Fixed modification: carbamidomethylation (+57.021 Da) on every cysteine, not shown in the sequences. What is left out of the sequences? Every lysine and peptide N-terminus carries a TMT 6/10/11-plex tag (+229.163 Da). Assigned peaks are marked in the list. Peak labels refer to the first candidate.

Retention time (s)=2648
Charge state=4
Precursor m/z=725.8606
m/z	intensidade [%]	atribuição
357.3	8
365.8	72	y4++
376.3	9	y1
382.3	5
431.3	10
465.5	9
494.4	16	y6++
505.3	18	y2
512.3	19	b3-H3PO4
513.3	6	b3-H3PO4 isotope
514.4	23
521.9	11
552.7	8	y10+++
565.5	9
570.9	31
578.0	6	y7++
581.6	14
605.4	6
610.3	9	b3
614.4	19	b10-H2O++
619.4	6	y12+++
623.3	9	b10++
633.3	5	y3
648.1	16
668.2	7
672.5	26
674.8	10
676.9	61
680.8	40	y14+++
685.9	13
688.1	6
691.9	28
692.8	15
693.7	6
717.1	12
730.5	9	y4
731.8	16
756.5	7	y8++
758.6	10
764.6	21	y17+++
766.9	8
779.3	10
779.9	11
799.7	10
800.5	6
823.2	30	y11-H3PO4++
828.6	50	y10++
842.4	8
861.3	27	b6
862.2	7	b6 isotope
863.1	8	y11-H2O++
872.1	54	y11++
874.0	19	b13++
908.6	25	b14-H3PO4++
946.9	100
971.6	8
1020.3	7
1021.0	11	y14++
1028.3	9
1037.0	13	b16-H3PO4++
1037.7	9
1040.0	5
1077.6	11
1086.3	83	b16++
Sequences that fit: {"AQT[Phospho]PPGPSLSGSKS[Phospho]PCPQEK": "high, 90%"}
Monoisotopic mass: 2899.4161 Da
Share of listed intensity explained: 52%
Cleavages seen: 12 of 19
Protein match: Serine/arginine repetitive matrix protein 2 (SRRM2, Q9UQ35)
Position in protein: 1001-1020
Organism: Homo sapiens
Precursor neutral mass: 2899.413 Da
Order not shown by the fragments: A1-T3, P4-G6, P7-S8, G11-S12, P15-C16

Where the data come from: Sample origin: Homo sapiens. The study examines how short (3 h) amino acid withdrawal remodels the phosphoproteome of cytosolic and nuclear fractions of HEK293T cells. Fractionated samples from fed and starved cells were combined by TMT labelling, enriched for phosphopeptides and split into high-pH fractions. Conditions of this sample: strain: HEK293T; material: cells; extract: phosphopeptide enrichment (Fe-NTA); fraction: 5. The proteins underwent trypsin digestion. Measured on Orbitrap Fusion Lumos (CID). Fragment masses are of low resolution, good to about 0.5 m/z.